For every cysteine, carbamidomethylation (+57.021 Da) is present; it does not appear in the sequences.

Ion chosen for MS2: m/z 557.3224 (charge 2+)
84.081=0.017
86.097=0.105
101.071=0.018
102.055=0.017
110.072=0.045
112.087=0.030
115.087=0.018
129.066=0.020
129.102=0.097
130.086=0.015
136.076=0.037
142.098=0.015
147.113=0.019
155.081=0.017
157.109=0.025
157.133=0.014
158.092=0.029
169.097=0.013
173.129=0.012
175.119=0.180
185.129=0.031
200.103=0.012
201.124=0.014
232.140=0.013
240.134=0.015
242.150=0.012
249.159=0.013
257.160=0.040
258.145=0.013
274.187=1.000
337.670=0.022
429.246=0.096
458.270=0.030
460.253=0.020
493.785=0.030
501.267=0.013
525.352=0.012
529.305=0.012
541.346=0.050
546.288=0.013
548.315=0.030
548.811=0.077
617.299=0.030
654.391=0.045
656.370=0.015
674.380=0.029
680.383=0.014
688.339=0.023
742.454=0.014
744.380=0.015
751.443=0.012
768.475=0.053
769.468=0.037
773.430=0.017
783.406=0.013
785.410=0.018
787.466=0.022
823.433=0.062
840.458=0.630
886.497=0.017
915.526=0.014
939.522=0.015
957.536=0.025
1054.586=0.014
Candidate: RALAIEADVR (0.99)
Modified residues: none; Elemental formula: C47H84N16O15; Calculated mass: 1112.6302 Da; Bonds covered: 6 of 9; Protein match: Short chain dehydrogenase (FRAAL2457, Q0RMZ0); Location: 76-85
What each peak is: y1 at 175.119 | y2 at 274.187 | y4 at 460.253 | y8 at 886.497 | y9 at 957.536 | b5 at 525.352 | b6 at 654.391 | b8 at 840.458 | b9 at 939.522 | y1-H2O at 157.109 | y1-NH3 at 158.092 | y2-NH3 at 257.160 | b8-NH3 at 823.433 | p-H2O²⁺ at 548.315 | p-NH3²⁺ at 548.811 | int AL-CO at 157.133 | int AL at 185.129 | immonium L/I at 86.097 | immonium E at 102.055 | immonium R-NH3 at 112.087

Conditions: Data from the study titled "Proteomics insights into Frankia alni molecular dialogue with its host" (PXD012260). The sample analysed here came from Frankia alni ACN14a. Conditions of this sample: strain: ACN14a. Proteins were subjected to digestion with trypsin. Instrument | Q Exactive.